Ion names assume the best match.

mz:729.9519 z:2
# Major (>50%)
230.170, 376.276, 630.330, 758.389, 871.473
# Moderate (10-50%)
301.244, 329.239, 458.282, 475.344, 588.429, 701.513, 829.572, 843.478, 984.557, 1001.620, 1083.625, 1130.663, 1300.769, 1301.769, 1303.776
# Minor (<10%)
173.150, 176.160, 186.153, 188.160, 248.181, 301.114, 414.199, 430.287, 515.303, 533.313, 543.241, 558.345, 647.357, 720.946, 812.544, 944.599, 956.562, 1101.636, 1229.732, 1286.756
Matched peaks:
* 376.276 = y1+
* 475.344 = y2+
* 588.429 = y3+
* 701.513 = y4+
* 829.572 = y5+
* 944.599 = y6+
* 1001.620 = y7+
* 1130.663 = y8+
* 329.239 = b1+
* 458.282 = b2+
* 515.303 = b3+
* 630.330 = b4+
* 758.389 = b5+
* 871.473 = b6+
* 984.557 = b7+
* 1083.625 = b8+
* 812.544 = y5-NH3+
* 301.244 = a1+
* 430.287 = a2+
* 843.478 = a6+
* 956.562 = a7+
* 720.946 = parent-H2O++
* 301.114 = int(GDQ)
* 414.199 = int(GDQL)
* 230.170 = intact tag
Putative IDs:
#1 (tmt)-VEGDQLLVK(tmt) (0.99)
PTMs: a TMT 6/10/11-plex tag on the N-terminus and a TMT 6/10/11-plex tag on K9 | Formula: C60[13C]8H117N13[15N]2O19 | Explained intensity: 84% | Bond coverage: 8 of 8 | Species: Drosophila melanogaster

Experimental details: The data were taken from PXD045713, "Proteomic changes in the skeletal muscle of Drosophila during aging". Sample species: Drosophila melanogaster. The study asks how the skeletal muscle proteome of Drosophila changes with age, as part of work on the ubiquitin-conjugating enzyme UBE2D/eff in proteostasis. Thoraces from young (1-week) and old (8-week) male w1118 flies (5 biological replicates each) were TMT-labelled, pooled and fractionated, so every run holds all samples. The sample: run type: fraction series; strain: w1118; material: thorax (skeletal muscle), male; mixed conditions: age 1 week and 8 weeks; fraction: 15. For digestion, trypsin was used. Setup: Orbitrap Fusion, HCD.